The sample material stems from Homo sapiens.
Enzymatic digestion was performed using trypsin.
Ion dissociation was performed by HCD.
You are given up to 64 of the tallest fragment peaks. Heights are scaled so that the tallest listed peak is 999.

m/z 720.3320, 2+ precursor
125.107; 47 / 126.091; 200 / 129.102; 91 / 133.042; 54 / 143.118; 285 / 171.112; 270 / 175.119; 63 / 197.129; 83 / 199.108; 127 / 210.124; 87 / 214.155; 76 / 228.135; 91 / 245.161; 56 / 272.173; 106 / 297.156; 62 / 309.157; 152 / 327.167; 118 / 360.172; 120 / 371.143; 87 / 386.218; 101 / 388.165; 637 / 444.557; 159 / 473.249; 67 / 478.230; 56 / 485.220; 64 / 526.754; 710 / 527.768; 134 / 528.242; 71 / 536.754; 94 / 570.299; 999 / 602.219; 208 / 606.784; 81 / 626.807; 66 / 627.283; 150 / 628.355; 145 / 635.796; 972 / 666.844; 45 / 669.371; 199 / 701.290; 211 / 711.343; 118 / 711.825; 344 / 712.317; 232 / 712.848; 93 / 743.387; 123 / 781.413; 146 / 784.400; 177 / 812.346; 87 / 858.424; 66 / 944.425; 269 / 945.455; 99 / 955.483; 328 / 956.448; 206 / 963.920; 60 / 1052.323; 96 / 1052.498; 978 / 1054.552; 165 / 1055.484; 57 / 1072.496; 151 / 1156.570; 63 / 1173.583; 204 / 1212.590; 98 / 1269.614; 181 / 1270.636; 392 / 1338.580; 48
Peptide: (+42.01)-KGC(+57.02)PPDDIENPR
P(correct): 98%
Modified residues: acetylation on the N-terminus and carbamidomethylation on C3; Elemental formula: C59H94N18O22S; Calculated monoisotopic mass: 1438.6511 Da; Mass error: -1.1 ppm; Share of listed intensity explained: 33%; Bond coverage: 7 of 11; Species: Homo sapiens; Precursor neutral mass: 1438.649 Da; Order not shown by the fragments: P5-E9
What each peak is:
125.107; 47 <unassigned> / 126.091; 200 <unassigned> / 129.102; 91 <unassigned> / 133.042; 54 <immonium C(cam)> / 143.118; 285 <a1> / 171.112; 270 <b1> / 175.119; 63 <y1> / 197.129; 83 <unassigned> / 199.108; 127 <unassigned> / 210.124; 87 <b2-H2O> / 214.155; 76 <unassigned> / 228.135; 91 <b2> / 245.161; 56 <unassigned> / 272.173; 106 <y2> / 297.156; 62 <unassigned> / 309.157; 152 <unassigned> / 327.167; 118 <unassigned> / 360.172; 120 <a3> / 371.143; 87 <b3-NH3> / 386.218; 101 <y3> / 388.165; 637 <b3> / 444.557; 159 <unassigned> / 473.249; 67 <unassigned> / 478.230; 56 <y8^2> / 485.220; 64 <b4> / 526.754; 710 <y9^2> / 527.768; 134 <unassigned> / 528.242; 71 <unassigned> / 536.754; 94 <unassigned> / 570.299; 999 <unassigned> / 602.219; 208 <unassigned> / 606.784; 81 <unassigned> / 626.807; 66 <unassigned> / 627.283; 150 <unassigned> / 628.355; 145 <unassigned> / 635.796; 972 <unassigned> / 666.844; 45 <unassigned> / 669.371; 199 <unassigned> / 701.290; 211 <unassigned> / 711.343; 118 <unassigned> / 711.825; 344 <precursor-NH3^2> / 712.317; 232 <unassigned> / 712.848; 93 <unassigned> / 743.387; 123 <unassigned> / 781.413; 146 <unassigned> / 784.400; 177 <unassigned> / 812.346; 87 <unassigned> / 858.424; 66 <unassigned> / 944.425; 269 <unassigned> / 945.455; 99 <unassigned> / 955.483; 328 <unassigned> / 956.448; 206 <unassigned> / 963.920; 60 <unassigned> / 1052.323; 96 <unassigned> / 1052.498; 978 <y9> / 1054.552; 165 <unassigned> / 1055.484; 57 <unassigned> / 1072.496; 151 <unassigned> / 1156.570; 63 <unassigned> / 1173.583; 204 <unassigned> / 1212.590; 98 <unassigned> / 1269.614; 181 <unassigned> / 1270.636; 392 <unassigned> / 1338.580; 48 <unassigned>